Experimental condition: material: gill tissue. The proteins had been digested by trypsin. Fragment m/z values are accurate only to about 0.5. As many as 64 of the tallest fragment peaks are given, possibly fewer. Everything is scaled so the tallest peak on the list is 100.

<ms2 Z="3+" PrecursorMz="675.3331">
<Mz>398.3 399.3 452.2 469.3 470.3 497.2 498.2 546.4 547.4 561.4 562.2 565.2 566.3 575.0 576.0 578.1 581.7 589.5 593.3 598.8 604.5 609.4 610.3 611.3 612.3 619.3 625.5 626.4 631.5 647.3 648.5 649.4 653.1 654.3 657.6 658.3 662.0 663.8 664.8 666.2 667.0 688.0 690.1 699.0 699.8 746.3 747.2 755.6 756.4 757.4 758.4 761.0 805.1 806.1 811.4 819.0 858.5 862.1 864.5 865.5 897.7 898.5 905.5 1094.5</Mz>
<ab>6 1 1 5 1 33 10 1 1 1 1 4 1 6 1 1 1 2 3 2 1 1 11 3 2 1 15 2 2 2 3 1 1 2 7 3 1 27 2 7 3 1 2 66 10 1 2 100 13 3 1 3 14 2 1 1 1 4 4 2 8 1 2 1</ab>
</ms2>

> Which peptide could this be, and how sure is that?
ETANVIFTGDDDKTQEIK - confident, 99%

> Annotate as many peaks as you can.
625.5 = y11(2+) | 699.0 = y12(2+) +F | 755.6 = y13(2+) +I | 805.1 = y14(2+) +V | 862.1 = y15(2+) +N | 897.7 = y16(2+) +A | 598.8 = y16(3+) | 398.3 = b4-H2O | 497.2 = b5-H2O | 610.3 = b6-H2O | 399.3 = b4-H2O iso1 | 498.2 = b5-H2O iso1